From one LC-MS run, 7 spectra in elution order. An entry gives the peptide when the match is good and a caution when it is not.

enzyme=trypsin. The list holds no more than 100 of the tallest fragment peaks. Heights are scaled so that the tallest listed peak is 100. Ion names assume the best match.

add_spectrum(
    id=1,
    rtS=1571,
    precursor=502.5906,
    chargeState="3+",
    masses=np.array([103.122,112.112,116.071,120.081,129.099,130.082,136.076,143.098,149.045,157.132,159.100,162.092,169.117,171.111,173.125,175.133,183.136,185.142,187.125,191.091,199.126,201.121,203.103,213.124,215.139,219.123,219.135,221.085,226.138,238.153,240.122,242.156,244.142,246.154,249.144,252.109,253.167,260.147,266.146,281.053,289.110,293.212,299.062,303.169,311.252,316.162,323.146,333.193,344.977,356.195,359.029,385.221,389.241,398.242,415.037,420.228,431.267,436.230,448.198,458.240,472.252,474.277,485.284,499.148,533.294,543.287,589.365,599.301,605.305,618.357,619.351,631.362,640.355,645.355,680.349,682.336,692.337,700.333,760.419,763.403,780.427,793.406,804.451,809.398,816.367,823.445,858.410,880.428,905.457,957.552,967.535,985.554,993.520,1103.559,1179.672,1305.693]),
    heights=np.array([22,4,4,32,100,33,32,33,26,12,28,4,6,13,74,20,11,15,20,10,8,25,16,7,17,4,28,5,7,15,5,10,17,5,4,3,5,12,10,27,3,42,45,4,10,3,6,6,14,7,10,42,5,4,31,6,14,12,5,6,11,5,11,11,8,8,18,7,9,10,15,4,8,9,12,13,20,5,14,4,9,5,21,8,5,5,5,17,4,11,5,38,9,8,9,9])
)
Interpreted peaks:
y3 +WSK	420.228
y5 +GQ	605.305
y6 +S	692.337
b2 +HN	252.109
b3 +A	323.146
b4 +L	436.230
b6-H2O	682.336
immonium Y	136.076
Candidate sequences: {"HNALYTISGQWSK as its M+1 isotope": 0.90}
Theoretical neutral mass: 1503.7470 Da; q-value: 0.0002

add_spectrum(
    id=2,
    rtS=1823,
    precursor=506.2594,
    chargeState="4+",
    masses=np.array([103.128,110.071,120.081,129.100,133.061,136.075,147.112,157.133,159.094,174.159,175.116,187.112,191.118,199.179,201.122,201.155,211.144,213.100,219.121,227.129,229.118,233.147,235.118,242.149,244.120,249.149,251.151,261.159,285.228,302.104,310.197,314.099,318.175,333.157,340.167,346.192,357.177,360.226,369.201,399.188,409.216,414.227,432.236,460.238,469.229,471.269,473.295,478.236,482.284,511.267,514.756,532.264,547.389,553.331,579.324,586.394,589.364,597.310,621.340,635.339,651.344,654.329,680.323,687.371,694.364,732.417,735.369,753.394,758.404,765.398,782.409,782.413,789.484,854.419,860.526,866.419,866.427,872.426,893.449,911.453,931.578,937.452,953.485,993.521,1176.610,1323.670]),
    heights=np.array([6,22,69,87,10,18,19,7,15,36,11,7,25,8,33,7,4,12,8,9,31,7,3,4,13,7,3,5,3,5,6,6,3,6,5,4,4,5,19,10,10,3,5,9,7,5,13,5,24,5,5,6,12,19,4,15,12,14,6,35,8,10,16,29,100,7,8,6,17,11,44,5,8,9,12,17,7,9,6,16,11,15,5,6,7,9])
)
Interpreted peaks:
y1 +R	175.116
y3 +GH	369.201
y4 +I	482.284
y5 +D	597.310
y6 +P	694.364
y8 +GD	866.419
y9 +A	937.452
y9^2	469.229
b8	872.426
y17-NH3^2	893.449
b8-H2O	854.419
b9-H2O	953.485
a2	191.118
int LAG	242.149
int LAGD	357.177
immonium H	110.071
immonium F	120.081
Candidate sequences: {"AFTTHINSVLAGDPDIGHR as its M+1 isotope": 0.90}
Theoretical neutral mass: 2020.0126 Da; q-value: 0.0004

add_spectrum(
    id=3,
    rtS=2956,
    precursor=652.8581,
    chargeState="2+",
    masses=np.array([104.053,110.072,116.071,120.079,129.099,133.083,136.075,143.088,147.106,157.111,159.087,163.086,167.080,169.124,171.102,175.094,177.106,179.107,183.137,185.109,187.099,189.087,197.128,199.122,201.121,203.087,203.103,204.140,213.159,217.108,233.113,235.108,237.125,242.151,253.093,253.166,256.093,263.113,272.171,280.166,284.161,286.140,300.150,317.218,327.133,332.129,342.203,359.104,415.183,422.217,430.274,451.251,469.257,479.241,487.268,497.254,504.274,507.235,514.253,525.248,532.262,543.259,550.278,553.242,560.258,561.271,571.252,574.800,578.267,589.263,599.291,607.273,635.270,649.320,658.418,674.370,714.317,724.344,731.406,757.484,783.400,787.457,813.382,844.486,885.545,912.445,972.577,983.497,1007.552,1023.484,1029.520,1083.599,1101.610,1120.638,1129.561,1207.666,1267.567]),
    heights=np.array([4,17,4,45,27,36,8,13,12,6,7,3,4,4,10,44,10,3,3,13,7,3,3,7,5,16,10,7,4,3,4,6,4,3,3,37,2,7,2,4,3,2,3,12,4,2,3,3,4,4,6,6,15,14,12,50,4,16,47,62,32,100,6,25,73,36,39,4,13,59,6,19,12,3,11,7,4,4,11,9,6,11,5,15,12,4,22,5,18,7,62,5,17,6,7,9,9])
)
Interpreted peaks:
y3 +LGK	317.218
y6 +DLI	658.418
y7 +V	757.484
y9 +GA	885.545
y10 +S	972.577
y11 +E	1101.610
b2 +AM	203.087
b3 +E	332.129
y11-H2O	1083.599
immonium M	104.053
Candidate sequences: {"AMESGAVDLILGK as its M+1 isotope": 0.50}

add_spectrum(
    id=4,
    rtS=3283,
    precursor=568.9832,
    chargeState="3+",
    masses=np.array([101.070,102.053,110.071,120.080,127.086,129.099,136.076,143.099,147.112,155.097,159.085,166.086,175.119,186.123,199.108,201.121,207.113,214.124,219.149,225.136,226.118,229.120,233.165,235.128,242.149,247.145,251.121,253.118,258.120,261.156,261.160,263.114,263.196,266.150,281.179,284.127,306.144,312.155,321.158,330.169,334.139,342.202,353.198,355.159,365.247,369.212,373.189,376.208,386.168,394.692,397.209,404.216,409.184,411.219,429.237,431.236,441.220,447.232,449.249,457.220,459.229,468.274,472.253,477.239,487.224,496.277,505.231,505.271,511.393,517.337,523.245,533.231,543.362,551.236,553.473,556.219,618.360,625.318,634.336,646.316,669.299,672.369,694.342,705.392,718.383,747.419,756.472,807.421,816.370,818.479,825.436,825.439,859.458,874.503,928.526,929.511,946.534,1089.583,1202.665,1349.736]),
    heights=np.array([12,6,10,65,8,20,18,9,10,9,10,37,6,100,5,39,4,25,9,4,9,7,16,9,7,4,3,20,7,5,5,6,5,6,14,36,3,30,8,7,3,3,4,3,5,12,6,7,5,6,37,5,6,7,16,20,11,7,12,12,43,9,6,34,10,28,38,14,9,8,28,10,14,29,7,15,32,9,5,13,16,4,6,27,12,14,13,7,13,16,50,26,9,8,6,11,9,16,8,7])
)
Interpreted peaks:
y1 +K	147.112
y4^2 +QFV	261.156
y5 +P	618.360
y6 +S	705.392
y6^2	353.198
y7 +L	818.479
y8 +Q	946.534
b2 +IF	261.160
b4 +DA	447.232
b7 +AAG	646.316
y8-H2O	928.526
y8-NH3	929.511
a2	233.165
immonium Q	101.070
immonium F	120.080
Candidate sequences: {"IFDAAAGIQLSPQFVK": 0.95}
Theoretical neutral mass: 1703.9247 Da; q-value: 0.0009; Peptide ends: one end was not made by the enzyme

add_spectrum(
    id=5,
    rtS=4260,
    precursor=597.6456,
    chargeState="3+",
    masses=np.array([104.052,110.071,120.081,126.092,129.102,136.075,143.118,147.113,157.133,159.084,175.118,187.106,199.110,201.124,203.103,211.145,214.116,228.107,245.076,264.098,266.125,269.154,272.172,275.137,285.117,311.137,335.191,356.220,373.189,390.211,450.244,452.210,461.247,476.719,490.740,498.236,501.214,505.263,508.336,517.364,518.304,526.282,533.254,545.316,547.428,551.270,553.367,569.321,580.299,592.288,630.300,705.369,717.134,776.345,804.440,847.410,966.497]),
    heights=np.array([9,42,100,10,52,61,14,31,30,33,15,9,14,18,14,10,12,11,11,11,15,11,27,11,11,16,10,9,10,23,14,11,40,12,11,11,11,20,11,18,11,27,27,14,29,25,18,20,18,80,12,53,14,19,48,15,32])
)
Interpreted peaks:
y1 +R	175.118
y3 +TN	390.211
y4 +A	461.247
y5 +M	592.288
y6 +I	705.369
y7 +V	804.440
b7	776.345
a2	157.133
immonium M	104.052
immonium F	120.081
Candidate sequences: {"ALEDEFAPIVIMATNR as its M+1 isotope": 0.90}
Theoretical neutral mass: 1788.9080 Da; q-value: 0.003

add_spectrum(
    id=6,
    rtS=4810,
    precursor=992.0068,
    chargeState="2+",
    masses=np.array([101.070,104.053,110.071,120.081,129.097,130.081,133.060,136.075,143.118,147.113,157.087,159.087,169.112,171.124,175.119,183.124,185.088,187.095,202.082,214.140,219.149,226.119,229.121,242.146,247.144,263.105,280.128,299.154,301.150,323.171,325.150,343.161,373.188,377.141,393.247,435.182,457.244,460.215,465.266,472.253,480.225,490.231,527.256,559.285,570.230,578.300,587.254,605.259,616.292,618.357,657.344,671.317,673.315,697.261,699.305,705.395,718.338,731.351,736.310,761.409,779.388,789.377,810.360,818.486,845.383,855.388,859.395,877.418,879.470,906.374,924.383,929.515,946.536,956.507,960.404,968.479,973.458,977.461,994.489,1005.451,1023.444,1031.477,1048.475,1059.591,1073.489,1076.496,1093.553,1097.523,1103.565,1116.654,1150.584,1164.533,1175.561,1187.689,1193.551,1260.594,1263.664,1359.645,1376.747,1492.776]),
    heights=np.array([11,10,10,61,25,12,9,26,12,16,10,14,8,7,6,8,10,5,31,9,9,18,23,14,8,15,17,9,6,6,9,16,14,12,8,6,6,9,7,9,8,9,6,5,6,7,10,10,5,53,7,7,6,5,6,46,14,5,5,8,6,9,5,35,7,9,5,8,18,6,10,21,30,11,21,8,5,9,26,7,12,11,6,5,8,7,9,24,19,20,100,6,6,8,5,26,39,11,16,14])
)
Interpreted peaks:
y1 +R	175.119
y5	578.300
y8 +TSI	879.470
y9 +D	994.489
y10 +V	1093.553
y11 +G	1150.584
y12 +I	1263.664
y13 +L	1376.747
b2 +EV	229.121
b3 +N	343.161
b4 +F	490.231
b5 +D	605.259
b6 +L	718.338
y7-NH3	761.409
y9-NH3	977.461
b3-H2O	325.150
b5-H2O	587.254
immonium F	120.081
Candidate sequences: {"EVNFDLIGVDTSIANAFR as its M+2 isotope": 0.99}
Theoretical neutral mass: 1979.9953 Da; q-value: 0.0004

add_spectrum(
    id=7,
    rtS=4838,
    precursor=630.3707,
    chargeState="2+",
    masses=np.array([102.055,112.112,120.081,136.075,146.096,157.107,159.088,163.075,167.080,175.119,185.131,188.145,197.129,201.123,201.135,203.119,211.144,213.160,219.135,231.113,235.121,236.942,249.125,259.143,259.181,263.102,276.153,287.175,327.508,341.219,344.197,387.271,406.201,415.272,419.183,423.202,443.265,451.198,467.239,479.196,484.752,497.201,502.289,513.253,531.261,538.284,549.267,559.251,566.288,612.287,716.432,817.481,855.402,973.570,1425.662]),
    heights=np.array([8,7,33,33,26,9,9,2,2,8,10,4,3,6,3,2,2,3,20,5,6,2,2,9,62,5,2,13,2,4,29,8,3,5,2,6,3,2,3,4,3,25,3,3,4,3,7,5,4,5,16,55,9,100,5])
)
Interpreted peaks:
y1 +R	175.119
y3 +VI	387.271
y6 +TLD	716.432
y7 +T	817.481
y9 +GV	973.570
b2 +[Delta:H(2)C(2)]-LF	287.175
b3 +G	344.197
b4 +V	443.265
y1-H2O	157.107
a1	112.112
a2	259.181
a4	415.272
int VT	201.123
int VI	213.160
immonium F	120.081
Candidate sequences: {"[Delta:H(2)C(2)]-LFGVTTLDVIR": 0.60, "[Delta:H(2)C(2)]-LFGVTTLDVLR": 0.20}
I/L variants: identical fragment masses.